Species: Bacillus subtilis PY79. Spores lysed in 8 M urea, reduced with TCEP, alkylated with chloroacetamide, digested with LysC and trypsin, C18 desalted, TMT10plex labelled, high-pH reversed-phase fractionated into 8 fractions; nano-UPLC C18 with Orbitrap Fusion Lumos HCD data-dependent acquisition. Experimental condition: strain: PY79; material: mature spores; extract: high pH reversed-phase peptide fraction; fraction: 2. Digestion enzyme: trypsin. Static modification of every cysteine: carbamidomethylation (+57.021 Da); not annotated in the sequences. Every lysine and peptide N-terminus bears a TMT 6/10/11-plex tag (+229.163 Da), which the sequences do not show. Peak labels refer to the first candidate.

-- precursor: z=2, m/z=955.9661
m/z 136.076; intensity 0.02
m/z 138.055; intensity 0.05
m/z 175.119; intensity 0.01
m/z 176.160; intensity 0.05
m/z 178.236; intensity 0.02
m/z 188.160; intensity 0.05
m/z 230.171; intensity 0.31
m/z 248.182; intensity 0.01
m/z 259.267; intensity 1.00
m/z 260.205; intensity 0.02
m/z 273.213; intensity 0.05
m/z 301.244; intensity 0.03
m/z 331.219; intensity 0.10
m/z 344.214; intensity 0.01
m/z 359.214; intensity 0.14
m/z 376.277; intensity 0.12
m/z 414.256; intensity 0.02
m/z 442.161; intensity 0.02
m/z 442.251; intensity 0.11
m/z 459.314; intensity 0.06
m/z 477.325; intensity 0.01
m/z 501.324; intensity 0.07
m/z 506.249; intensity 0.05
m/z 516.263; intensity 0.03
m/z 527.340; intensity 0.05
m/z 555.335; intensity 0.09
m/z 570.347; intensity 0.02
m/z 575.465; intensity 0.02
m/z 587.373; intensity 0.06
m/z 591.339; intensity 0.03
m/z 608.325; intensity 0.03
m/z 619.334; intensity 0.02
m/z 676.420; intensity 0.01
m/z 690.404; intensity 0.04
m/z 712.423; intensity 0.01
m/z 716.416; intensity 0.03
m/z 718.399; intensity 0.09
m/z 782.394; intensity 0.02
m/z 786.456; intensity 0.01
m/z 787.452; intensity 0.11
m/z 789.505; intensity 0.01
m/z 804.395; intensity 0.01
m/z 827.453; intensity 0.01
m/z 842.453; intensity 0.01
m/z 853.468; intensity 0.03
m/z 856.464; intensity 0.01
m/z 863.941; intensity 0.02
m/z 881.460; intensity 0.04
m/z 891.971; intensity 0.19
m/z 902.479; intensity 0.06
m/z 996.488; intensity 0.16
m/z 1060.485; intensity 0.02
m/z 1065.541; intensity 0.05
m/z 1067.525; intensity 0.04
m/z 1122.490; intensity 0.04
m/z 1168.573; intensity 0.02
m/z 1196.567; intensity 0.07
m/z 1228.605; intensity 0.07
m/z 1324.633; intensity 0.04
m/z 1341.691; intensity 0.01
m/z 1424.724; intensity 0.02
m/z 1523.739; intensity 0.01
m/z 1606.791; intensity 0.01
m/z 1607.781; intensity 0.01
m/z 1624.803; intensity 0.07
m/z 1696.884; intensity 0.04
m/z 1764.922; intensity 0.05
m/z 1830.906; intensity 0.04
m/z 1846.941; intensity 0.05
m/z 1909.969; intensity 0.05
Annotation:
136.076,immonium Y
230.171,intact tag
331.219,a1
359.214,b1
376.277,y1
442.251,b2-CH4SO
459.314,y2-CH4SO
506.249,b2
555.335,b3-CH4SO
587.373,y3-CH4SO
591.339,a3
619.334,b3
716.416,y4-CH4SO
718.399,b4-CH4SO
782.394,b4
787.452,y5-CH4SO
881.460,b5-CH4SO
902.479,y6-CH4SO
996.488,b6-CH4SO
1060.485,b6
1065.541,y7-CH4SO
1067.525,b7-CH4SO
1196.567,b8-CH4SO
1228.605,y8-CH4SO
1324.633,b9-CH4SO
1341.691,y9-CH4SO
Peptide: EM(+15.99)IYYDAEQM(+15.99)K [90%]
Modified residues: oxidation on M2 and oxidation on M10 | Precursor mass error: -1.6 ppm | Explained intensity: 45% | Bonds covered: 6 of 10 | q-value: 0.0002 | Protein match: Spore coat protein S (cotS, P46914) | Observed mass: 1909.918 Da | Order not fixed by the main ion series: Y5-D6, A7-M10